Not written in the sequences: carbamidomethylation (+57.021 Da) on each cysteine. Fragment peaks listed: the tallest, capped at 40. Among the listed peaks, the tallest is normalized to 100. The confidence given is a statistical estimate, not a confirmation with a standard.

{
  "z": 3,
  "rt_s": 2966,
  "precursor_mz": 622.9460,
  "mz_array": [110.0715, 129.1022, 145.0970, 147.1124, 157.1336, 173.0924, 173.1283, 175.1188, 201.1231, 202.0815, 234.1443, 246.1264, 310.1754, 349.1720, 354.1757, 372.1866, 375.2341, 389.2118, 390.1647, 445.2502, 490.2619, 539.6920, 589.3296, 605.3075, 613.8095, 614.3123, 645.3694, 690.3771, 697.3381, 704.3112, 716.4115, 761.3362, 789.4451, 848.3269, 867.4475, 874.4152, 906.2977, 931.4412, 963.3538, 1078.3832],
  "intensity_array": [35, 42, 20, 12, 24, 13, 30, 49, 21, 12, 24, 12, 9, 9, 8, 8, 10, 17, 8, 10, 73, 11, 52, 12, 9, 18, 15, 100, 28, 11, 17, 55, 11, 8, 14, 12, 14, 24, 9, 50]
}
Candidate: TAKDSDDDDDVTVTVDR (very strong, 99%)
Modifications: none
Molecular formula: C73H119N21O36
Calculated monoisotopic mass: 1865.8127 Da
Bonds covered: 9 of 16
Taxon: Mus musculus
Observed mass: 1865.816 Da
Peak identities: 175.1188 [y1] | 389.2118 [y3] | 490.2619 [y4] | 589.3296 [y5] | 690.3771 [y6] | 789.4451 [y7] | 173.0924 [b2] | 848.3269 [b8] | 963.3538 [b9] | 1078.3832 [b10] | 539.6920 [b10 2+] | 372.1866 [y3-NH3] | 145.0970 [a2] | 173.1283 [int(VT-CO)] | 201.1231 [int(VT)]

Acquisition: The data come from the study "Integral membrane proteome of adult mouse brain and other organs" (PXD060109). The specimen is from Mus musculus. Recorded for this sample: genotype: wild type; material: forebrain; extract: integral membrane fraction (carbonate-extracted); time: adult. The proteins were cleaved with trypsin.